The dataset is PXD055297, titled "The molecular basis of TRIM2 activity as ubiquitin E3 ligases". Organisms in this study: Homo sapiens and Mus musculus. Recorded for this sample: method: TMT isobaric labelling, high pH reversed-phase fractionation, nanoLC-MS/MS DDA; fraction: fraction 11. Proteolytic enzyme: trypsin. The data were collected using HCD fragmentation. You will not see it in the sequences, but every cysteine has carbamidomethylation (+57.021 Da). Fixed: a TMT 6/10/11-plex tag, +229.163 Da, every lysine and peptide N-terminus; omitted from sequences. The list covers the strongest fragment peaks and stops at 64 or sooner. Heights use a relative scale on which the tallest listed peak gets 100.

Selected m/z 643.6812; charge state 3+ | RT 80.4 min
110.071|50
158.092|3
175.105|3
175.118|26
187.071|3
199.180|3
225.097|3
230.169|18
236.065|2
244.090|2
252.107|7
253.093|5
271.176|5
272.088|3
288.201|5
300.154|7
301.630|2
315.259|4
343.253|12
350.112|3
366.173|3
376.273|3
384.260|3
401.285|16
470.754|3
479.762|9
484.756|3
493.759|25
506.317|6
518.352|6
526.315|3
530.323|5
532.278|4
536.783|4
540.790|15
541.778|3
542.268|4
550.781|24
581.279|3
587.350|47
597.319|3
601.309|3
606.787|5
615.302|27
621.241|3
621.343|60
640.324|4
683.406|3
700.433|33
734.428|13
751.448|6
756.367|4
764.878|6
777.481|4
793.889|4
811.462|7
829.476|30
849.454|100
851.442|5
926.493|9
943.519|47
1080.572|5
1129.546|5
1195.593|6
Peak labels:
175.118 y(1)+
288.201 y(2)+
401.285 y(3)+
530.323 y(4)+
587.350 y(5)+
700.433 y(6)+
829.476 y(7)+
943.519 y(8)+
1080.572 y(9)+
540.790 y(9)++
1195.593 y(10)+
793.889 y(13)++
343.253 b(1)+
506.317 b(2)+
621.343 b(3)+
734.428 b(4)+
849.454 b(5)+
493.759 b(6)++
550.781 b(7)++
615.302 b(8)++
764.878 b(11)++
158.092 y(1)-NH3+
271.176 y(2)-NH3+
384.260 y(3)-NH3+
683.406 y(6)-NH3+
811.462 y(7)-H2O+
926.493 y(8)-NH3+
532.278 y(9)-NH3++
484.756 b(6)-H2O++
541.778 b(7)-H2O++
542.268 b(7)-NH3++
606.787 b(8)-NH3++
756.367 b(11)-NH3++
315.259 a(1)+
187.071 GE internal
225.097 N[Deamidated]H-CO internal
244.090 NE internal
252.107 HN internal
253.093 N[Deamidated]H internal
300.154 EIG internal
110.071 imm H
230.169 whole tag
Proposed peptide: LYDLN[Deamidated]HNEIGELIR, 99%
PTMs: deamidation on N5
Elemental formula: C83[13C]4H138N21[15N]O27
Cleavages seen: 13 of 13